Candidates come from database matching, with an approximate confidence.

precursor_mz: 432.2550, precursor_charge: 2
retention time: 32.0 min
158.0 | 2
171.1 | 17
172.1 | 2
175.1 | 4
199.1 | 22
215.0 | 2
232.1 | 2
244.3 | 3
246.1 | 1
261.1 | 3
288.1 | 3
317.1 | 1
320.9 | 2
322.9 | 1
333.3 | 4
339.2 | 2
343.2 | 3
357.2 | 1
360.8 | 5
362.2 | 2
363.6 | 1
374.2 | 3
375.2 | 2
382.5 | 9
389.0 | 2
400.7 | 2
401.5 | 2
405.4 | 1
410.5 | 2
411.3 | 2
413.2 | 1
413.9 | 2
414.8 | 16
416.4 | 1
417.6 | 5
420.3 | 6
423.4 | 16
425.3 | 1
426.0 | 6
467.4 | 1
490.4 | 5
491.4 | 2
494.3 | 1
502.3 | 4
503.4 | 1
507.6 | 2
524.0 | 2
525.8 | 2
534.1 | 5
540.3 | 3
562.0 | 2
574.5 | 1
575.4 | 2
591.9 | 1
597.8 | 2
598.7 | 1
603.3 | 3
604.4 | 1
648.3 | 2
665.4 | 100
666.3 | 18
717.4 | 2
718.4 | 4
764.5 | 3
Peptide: VVYQLNK
Match confidence: 0.99
Calculated mass: 862.4913 Da
Precursor error: +4.9 ppm
Share of listed intensity explained: 63%
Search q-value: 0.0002
Organism: Acidithiobacillus caldus
Fragment annotation: a2 171.1; b2 199.1; y2 261.1; y5++ 333.3; b3 362.2; y3 374.2; y6++ 382.5; p-H2O++ 423.4; y4 502.3; y4 M+1 503.4; b5 603.3; b5 M+1 604.4; y5-NH3 648.3; y5 665.4; y5 M+1 666.3; y6 764.5

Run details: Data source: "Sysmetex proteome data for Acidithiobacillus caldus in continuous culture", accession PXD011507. Biological source: Acidithiobacillus caldus. Experimental condition: strain: DSM 8584; genome: GCF_000175575.2; setting: axenic continuous culture, 38 °C; medium: Mackintosh basal salt medium with 5 mM potassium tetrathionate, pH 2.0. The proteins underwent trypsin digestion. Note that the data were acquired on LTQ Orbitrap Elite with CID fragmentation. Fragments were measured at unit resolution, so match them within 0.5 m/z.